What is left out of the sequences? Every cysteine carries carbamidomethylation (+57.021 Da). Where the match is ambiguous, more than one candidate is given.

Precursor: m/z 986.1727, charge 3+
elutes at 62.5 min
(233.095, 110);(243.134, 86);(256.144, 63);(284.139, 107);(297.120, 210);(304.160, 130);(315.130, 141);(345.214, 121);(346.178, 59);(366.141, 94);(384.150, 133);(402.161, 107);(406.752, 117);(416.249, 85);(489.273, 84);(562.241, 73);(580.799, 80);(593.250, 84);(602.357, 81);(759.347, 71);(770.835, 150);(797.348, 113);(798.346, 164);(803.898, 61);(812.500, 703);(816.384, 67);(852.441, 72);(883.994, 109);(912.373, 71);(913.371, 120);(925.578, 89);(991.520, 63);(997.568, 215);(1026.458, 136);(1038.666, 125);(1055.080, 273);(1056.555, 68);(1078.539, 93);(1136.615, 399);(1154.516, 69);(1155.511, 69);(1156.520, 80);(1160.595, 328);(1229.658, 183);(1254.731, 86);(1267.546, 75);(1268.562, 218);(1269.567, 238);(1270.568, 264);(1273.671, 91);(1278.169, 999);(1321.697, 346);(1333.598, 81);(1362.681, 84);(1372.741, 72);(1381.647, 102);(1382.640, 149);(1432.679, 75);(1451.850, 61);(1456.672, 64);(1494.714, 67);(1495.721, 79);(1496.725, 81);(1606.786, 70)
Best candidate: EGQSPWYDNLCRPVTDLLPLIASGVR 99%
Modifications: only the fixed ones
Precursor error: +1.7 ppm
Share of listed intensity explained: 50%
Bonds covered: 13 of 25
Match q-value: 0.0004
Neutral mass: 2955.496 Da
Stretches of unproven order: E1-Q3, N9-L10, C11-V14, T15-D16, P19-L20, A22-R26
Peaks accounted for: PW-CO internal (256.144); PW internal (284.139); b3-H2O (297.120); b3 (315.130); b4-H2O (384.150); b4 (402.161); y8^2 (406.752); y5 (489.273); y6 (602.357); y8 (812.500); y16^2 (883.994); y9 (925.578); y18^2 (997.568); y10 (1038.666); y19^2 (1055.080); y20^2 (1136.615); y21^2 (1229.658); y12 (1254.731); y22^2 (1278.169); y23^2 (1321.697)

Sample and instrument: The proteins underwent trypsin digestion. MS/MS acquired on Q Exactive HF.